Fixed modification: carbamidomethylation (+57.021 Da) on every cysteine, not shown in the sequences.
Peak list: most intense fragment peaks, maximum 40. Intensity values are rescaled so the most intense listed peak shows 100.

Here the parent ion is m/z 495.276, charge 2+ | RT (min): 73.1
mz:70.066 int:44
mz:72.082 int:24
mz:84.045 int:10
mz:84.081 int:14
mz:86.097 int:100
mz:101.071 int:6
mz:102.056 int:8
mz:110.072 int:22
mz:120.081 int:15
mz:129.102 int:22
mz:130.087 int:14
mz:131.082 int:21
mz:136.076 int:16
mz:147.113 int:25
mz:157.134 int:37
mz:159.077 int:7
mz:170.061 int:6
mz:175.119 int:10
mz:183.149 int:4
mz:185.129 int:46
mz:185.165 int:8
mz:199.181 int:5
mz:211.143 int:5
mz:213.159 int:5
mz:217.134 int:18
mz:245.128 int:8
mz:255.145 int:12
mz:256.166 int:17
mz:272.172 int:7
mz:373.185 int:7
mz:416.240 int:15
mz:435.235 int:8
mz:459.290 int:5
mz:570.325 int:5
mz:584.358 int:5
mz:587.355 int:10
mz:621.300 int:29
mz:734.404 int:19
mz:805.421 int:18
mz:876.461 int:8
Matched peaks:
- 175.119: y1 +R
- 272.172: y2 +P
- 435.235: y3 +Y
- 621.300: y5 +GE
- 805.421: y7 +AL
- 876.461: y8 +A
- 185.129: b2 +LA
- 256.166: b3 +A
- 255.145: y2-17
- 157.134: a2
- 70.066: immonium P
- 84.045: immonium E-18
- 86.097: immonium L/I
- 102.056: immonium E
- 136.076: immonium Y
Call: LAALGEYPR - firm, 99%
Monoisotopic mass: 988.5342 Da; Explained intensity: 56%; Backbone bonds with an ion: 7 of 8; Taxon: Caenorhabditis elegans; Measured neutral mass: 988.537 Da

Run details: Organisms in this study: Caenorhabditis elegans and Homo sapiens. Digestion protease: trypsin. Recorded with HCD fragmentation (instrument: Q Exactive HF).